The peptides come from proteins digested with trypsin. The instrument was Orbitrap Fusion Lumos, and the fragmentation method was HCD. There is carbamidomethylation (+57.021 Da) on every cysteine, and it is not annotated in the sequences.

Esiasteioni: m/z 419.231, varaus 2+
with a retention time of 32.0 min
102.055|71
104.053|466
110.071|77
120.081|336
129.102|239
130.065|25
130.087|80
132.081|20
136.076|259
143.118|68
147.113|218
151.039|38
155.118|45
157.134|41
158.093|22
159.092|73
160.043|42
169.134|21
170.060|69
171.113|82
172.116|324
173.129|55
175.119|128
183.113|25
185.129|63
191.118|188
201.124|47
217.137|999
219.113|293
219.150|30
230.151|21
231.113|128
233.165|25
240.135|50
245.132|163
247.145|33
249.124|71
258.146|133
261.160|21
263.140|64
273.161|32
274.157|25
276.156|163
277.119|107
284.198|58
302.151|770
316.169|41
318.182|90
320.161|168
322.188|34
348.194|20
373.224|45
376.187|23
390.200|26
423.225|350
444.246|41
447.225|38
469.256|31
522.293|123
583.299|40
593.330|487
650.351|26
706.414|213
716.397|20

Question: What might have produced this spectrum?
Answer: MLAVFEK
P(correct): 0.99

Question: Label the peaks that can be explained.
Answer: immonium E at 102.055, immonium M at 104.053, immonium F at 120.081, y1-H2O at 129.102, y1-NH3 at 130.087, int AV-CO at 143.118, y1 at 147.113, int LA-CO at 157.134, int AV at 171.113, int LA at 185.129, a2 at 217.137, int VF-CO at 219.150, b2 at 245.132, int VF at 247.145, int FE-CO at 249.124, y2-H2O at 258.146, y2 at 276.156, int FE at 277.119, int LAV at 284.198, b3 at 316.169, int AVF at 318.182, int VFE at 376.187, y3 at 423.225, int AVFE at 447.225, y4 at 522.293, y5 at 593.330, y6 at 706.414

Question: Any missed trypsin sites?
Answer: Missed sites: 0.

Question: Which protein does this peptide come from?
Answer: DUF3700 domain-containing protein (At5g43830, A0A178U6D3), residues 1 to 7 (not unique: other genes encoding it, 1).

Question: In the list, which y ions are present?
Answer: y1, y2, y3, y4, y5 and y6.

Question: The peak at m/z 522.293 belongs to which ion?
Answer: Identity of m/z 522.293: y4 - the last 4 residues (VFEK), charge 1+.